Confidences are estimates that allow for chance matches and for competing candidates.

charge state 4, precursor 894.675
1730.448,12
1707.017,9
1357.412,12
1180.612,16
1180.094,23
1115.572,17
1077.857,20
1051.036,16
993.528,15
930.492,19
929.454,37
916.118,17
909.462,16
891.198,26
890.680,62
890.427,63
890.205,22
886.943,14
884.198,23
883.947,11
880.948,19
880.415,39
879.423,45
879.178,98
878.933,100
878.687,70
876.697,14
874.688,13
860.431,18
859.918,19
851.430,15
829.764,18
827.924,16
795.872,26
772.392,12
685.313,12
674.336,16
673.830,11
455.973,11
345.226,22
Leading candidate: ERM[Oxidation]DQITAQKEEDKVGGTPSREQDAAQTDGLR, probability 0.60; alternatively something unlisted, probability 0.40
Explained peaks: 345.226 -> y3, 673.830 -> b11++, 674.336 -> b11++ M+1, 772.392 -> y14++, 795.872 -> b13++, 829.764 -> y23+++, 851.430 -> y16++, 859.918 -> b14++, 890.205 -> prec-H2O++++, 890.427 -> prec-NH3++++, 890.680 -> prec-NH3++++ M+1, 909.462 -> b15++, 929.454 -> y18++, 993.528 -> y19++, 1051.036 -> y20++, 1077.857 -> b29+++, 1115.572 -> y21++, 1180.094 -> y22++

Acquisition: The sample analysed here came from Homo sapiens. Protease for the digest: trypsin. Fragmentation method: HCD.